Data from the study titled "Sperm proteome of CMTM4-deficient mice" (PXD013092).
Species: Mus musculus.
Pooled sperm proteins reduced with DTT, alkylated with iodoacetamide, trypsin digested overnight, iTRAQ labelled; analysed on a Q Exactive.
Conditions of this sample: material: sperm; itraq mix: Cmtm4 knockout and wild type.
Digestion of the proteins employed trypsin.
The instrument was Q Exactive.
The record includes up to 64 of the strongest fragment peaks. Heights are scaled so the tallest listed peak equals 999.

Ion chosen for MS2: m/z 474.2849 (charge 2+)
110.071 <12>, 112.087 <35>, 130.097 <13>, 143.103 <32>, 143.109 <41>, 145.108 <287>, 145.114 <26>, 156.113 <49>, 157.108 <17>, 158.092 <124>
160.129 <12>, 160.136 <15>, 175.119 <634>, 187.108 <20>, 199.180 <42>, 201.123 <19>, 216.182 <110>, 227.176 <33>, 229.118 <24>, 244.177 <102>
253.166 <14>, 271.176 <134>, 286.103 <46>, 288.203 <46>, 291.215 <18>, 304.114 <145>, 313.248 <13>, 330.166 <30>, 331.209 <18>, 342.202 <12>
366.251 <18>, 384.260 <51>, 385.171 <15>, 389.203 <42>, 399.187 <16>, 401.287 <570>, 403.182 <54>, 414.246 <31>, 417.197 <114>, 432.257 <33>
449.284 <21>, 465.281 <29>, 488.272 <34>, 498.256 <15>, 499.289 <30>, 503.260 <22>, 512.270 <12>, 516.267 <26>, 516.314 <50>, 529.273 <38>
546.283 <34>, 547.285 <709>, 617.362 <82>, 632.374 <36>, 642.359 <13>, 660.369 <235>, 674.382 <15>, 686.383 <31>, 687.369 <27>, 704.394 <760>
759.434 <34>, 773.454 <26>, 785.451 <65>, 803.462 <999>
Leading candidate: (itraq4)-VSTDLLR
How sure: 99%
PTMs: an iTRAQ 4-plex tag on the N-terminus
Monoisotopic mass: 946.5569 Da
Precursor error: -1.8 ppm
Intensity explained: 74%
Bond coverage: 6 of 6
Taxon: Mus musculus
Neutral mass: 946.555 Da
Stretches of unproven order: none
Fragment annotation: 112.09 is immonium R-NH3, 145.11 is tag ion, 157.11 is y1-H2O, 158.09 is y1-NH3, 175.12 is y1, 199.18 is internal-LL-CO, 201.12 is internal-DL-CO, 216.18 is a1, 227.18 is internal-LL, 229.12 is internal-DL, 244.18 is b1, 271.18 is y2-NH3, 286.10 is internal-STD-H2O, 288.20 is y2, 304.11 is internal-STD, 330.17 is internal-TDL, 331.21 is b2, 342.20 is internal-DLL, 384.26 is y3-NH3, 401.29 is y3, 414.25 is b3-H2O, 417.20 is internal-STDL, 432.26 is b3, 465.28 is precursor-H2O++, 499.29 is y4-NH3, 516.31 is y4, 529.27 is b4-H2O, 547.29 is b4, 617.36 is y5, 632.37 is a5, 642.36 is b5-H2O, 660.37 is b5, 686.38 is y6-H2O, 687.37 is y6-NH3, 704.39 is y6, 773.45 is b6